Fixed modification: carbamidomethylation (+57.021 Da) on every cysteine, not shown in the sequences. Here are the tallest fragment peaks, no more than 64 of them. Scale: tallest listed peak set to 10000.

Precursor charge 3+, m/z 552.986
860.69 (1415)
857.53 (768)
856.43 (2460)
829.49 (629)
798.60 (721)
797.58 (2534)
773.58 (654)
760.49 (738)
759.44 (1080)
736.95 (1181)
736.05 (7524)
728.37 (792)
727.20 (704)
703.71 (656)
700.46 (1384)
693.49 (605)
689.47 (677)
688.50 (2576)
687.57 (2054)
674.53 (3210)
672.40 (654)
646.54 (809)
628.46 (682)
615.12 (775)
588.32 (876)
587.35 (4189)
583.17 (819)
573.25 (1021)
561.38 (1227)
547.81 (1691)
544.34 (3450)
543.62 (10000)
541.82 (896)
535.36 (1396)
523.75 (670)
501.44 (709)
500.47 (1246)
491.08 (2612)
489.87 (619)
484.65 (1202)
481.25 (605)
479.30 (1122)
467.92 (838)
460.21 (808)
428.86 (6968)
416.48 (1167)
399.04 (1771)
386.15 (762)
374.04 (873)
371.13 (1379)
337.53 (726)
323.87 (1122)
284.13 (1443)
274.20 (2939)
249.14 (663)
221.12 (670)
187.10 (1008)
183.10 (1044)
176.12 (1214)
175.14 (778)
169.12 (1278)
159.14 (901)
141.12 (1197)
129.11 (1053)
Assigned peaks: 175.14 is y1 +R | 274.20 is y2 +V | 371.13 is y3 +P | 500.47 is y4 +E | 587.35 is y5 +S | 700.46 is y6 +L | 797.58 is y7 +P | 687.57 is y12(2+) | 736.05 is y13(2+) +P | 187.10 is b2 +AD | 284.13 is b3 +P | 860.69 is b8 | 479.30 is b9(2+) +P | 169.12 is b2-H2O | 159.14 is a2 | 588.32 is y5 M+1 | 798.60 is y7 M+1
Potential peptides:
1. ADPPRPILPLSEPVR (confidence 99%)
Matched intensity: 33%
Bonds covered: 9 of 14
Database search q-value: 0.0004
Precursor neutral mass: 1655.936 Da

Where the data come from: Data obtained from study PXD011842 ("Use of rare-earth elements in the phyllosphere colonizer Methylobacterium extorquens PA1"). The sample is from Methylorubrum extorquens PA1. Experimental condition: strain: PA1; material: bacterial cells; setting: in planta (Arabidopsis thaliana phyllosphere). The proteins had been digested by trypsin. Instrument: Orbitrap Fusion; fragmentation: HCD. Expect fragment mass errors of up to 0.5 m/z.